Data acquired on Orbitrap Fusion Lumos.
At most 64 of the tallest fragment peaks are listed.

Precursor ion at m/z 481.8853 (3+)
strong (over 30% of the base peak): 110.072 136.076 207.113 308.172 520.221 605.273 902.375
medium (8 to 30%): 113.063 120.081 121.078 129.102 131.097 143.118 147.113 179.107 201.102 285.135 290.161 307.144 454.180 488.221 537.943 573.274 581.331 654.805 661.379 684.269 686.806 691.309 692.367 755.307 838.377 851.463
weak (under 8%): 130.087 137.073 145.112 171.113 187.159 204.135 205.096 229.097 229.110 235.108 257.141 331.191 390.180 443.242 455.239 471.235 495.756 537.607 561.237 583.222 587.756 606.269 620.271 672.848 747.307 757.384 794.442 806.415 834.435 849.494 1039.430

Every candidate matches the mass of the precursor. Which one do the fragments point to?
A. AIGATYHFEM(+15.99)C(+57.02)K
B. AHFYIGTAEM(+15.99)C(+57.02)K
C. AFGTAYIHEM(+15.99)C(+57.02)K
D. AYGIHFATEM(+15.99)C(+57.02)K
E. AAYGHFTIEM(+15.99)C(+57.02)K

Choice D (AYGIHFATEM(+15.99)C(+57.02)K). Number of matched b and y ions: 6 for A, 7 for B, 6 for C, 12 for D and 6 for E.

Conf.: 99%
Matched peaks:
- y1, 147.113
- y2, 307.144
- y3, 454.180
- y4, 583.222
- y5, 684.269
- y6, 755.307
- y7, 902.375
- y8, 1039.430
- y8²⁺, 520.221
- y10²⁺, 605.273
- y11²⁺, 686.806
- b2, 235.108
- y1-H2O, 129.102
- y1-NH3, 130.087
- y3-CH4SO, 390.180
- y5-CH4SO, 620.271
- y6-CH4SO, 691.309
- y7-CH4SO, 838.377
- y8-CH4SO²⁺, 488.221
- y10-CH4SO²⁺, 573.274
- y11-CH4SO²⁺, 654.805
- a2, 207.113
- int(GI-CO), 143.118
- int(GI), 171.113
- int(HF-CO), 257.141
- int(HF), 285.135
- int(GIH), 308.172
- int(GIHF), 455.239
- int(YGIH), 471.235
- Imm-H, 110.072
- Imm-F, 120.081
- Imm-Y, 136.076